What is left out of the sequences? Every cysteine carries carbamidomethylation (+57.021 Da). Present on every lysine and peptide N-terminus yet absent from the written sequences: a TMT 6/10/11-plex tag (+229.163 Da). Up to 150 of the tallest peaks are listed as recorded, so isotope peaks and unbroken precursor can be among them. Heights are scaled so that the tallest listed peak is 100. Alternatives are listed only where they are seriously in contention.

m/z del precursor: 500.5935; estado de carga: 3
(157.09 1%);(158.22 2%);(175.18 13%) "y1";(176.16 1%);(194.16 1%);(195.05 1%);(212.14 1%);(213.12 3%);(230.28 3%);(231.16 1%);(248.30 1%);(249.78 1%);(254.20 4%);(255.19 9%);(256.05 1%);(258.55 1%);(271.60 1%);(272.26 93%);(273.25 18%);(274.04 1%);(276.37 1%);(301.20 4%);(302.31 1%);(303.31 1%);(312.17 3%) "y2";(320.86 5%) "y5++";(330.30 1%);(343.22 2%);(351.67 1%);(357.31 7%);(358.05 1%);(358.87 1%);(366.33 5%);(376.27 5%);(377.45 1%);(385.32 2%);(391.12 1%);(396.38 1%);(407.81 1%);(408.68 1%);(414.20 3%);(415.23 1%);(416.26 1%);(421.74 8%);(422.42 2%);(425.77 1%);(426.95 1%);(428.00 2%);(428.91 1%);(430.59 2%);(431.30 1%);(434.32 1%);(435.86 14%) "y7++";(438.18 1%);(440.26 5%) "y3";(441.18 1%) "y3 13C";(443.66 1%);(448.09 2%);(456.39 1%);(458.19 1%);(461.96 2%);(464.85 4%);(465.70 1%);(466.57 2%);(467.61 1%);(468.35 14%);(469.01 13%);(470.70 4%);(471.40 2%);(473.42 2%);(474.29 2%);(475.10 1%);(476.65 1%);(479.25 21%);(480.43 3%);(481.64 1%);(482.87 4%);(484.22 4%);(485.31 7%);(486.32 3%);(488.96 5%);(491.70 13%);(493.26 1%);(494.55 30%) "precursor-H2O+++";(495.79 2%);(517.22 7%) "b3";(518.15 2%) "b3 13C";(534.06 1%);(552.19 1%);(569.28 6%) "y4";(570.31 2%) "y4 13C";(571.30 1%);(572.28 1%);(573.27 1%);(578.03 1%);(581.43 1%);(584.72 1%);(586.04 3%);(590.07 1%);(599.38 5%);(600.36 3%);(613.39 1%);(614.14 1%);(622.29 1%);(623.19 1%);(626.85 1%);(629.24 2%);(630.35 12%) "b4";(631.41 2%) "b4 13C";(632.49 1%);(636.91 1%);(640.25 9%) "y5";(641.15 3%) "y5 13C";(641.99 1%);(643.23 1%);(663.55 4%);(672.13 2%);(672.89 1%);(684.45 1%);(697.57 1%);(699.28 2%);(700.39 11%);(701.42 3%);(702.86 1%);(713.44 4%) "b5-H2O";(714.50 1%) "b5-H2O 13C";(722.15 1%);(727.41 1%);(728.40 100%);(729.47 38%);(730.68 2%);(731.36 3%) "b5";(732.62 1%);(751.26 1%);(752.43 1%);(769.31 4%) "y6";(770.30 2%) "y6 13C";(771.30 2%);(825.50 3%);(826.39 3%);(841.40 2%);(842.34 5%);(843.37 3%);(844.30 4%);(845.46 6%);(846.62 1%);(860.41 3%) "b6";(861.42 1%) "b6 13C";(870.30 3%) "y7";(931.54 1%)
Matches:
#1 GETLTEAEQHR - near certain
Modifications: only the fixed ones; Formula: C59[13C]4H103N18[15N]O23; Precursor mass error: +0.5 ppm; Intensity explained: 20%; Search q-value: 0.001; Protein: Eukaryotic translation initiation factor 2A (PAPYR_1097, A0ABQ8UXZ4); Protein's organism: Paratrimastix pyriformis; Order not shown by the fragments: G1-T3

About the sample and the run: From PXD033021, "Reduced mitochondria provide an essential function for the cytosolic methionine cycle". The sample under study is from Paratrimastix pyriformis. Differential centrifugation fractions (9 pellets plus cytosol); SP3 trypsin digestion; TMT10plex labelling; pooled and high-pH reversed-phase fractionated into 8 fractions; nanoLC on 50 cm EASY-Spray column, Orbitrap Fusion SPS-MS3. Sample conditions: material: cells; tmt channels: differential centrifugation subcellular fractions (LOPIT). Protease: trypsin. Spectra were recorded on Orbitrap Fusion using CID fragmentation. Fragment m/z values are accurate only to about 0.5.